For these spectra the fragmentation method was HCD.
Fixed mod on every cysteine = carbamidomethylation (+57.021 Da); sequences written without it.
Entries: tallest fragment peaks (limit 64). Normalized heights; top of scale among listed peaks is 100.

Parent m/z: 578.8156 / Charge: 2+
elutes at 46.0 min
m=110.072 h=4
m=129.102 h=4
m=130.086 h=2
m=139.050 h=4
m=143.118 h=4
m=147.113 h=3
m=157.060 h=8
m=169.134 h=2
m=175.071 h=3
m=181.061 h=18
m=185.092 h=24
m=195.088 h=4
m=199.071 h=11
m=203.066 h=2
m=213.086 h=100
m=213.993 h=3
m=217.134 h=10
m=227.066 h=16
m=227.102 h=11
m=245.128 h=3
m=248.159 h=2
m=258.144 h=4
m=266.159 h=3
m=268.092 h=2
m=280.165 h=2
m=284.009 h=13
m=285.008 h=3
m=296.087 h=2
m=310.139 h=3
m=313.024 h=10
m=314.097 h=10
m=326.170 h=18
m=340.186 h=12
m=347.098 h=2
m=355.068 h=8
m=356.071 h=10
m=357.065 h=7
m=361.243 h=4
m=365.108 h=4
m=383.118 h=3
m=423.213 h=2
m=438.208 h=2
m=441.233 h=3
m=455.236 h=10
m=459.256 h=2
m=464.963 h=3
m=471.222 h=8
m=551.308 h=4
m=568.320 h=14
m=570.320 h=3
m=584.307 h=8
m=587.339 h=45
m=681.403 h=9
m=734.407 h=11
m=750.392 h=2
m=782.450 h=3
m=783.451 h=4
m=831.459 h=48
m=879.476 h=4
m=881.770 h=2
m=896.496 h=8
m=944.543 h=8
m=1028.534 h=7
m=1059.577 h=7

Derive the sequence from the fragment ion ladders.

Converting the precursor at m/z 578.8156 (2+) to neutral mass gives 1155.617 Da.

y ladder (C-terminus first), start = water + proton (19.018):
y1 147.113: +128.095 = K
y2 248.159: +101.046 = T
y3 361.243: +113.084 = L/I
y5 587.339: +226.096 = a gap (could be E + P, in either order)
y6 734.407: +147.068 = F
y7 831.459: +97.052 = P
y8 944.543: +113.084 = L/I
y9 1059.577: +115.034 = D
Taking the last y ion from MH+ leaves 97.05 = P

b ions read from the N-terminal end; the starting point is a proton (1.007):
b2 213.086: +212.079 = a gap (could be D + P, in either order)
b3 326.170: +113.084 = L/I

Sequence with mass gaps: PDLPF(226.096 Da)LTK. Mass does not tell L from I, so L stands for either.

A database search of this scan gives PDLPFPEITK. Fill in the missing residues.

PE accounts for the 226.096 gap (calc. 226.095).
Whole peptide: calculated 1155.618 Da, measured 1155.617.

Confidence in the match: confident, 99%
Peak annotations:
y(1)-H2O 129.102
y(1)-NH3 130.086
y(1) 147.113
a(2) 185.092
b(2) 213.086
PF-CO internal 217.134
PE internal 227.102
PF internal 245.128
y(2) 248.159
b(3) 326.170
PEI internal 340.186
y(3) 361.243
PEIT internal 441.233
PFPE internal 471.222
PFPEI internal 584.307
y(5) 587.339
y(6) 734.407
y(7) 831.459
y(8) 944.543
y(9) 1059.577